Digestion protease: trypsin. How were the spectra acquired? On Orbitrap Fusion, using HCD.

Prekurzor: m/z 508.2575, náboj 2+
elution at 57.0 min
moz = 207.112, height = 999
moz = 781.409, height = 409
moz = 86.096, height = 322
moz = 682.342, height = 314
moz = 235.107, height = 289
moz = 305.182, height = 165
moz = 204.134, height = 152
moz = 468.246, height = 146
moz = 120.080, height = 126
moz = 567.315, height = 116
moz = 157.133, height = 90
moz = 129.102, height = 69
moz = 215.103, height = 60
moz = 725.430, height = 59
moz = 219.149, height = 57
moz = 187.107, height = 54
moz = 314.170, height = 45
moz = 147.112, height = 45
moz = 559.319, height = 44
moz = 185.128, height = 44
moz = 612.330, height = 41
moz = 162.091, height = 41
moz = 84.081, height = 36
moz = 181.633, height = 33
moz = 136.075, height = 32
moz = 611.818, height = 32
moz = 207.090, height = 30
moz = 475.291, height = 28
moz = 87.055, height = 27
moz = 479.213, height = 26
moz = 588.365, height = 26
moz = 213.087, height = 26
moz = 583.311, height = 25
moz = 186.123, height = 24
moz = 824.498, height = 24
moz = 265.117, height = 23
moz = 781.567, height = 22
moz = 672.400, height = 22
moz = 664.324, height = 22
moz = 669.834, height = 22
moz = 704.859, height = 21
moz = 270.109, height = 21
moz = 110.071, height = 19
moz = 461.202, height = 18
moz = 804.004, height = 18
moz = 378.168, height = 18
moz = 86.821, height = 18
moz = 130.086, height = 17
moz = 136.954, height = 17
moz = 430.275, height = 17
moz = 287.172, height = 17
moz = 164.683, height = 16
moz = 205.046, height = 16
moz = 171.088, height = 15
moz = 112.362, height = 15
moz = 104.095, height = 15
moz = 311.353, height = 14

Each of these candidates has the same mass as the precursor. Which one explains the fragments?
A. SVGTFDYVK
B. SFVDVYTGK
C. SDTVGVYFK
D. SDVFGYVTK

The answer is SFVDVYTGK, option B. b and y ions matched in the spectrum: 2 for A, 8 for B, 1 for C and 2 for D.

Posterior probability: 0.99
Peaks accounted for: y1 147.112, y2 204.134, y3 305.182, y4 468.246, y5 567.315, y6 682.342, y7 781.409, b2 235.107, y1-H2O 129.102, y1-NH3 130.086, y2-H2O 186.123, y2-NH3 187.107, y3-H2O 287.172, y6-H2O 664.324, a2 207.112, int. VD 215.103, int. YT 265.117, int. VDV 314.170, int. DVY 378.168, int. DVYT 479.213, imm K-NH3 84.081, imm F 120.080, imm Y 136.075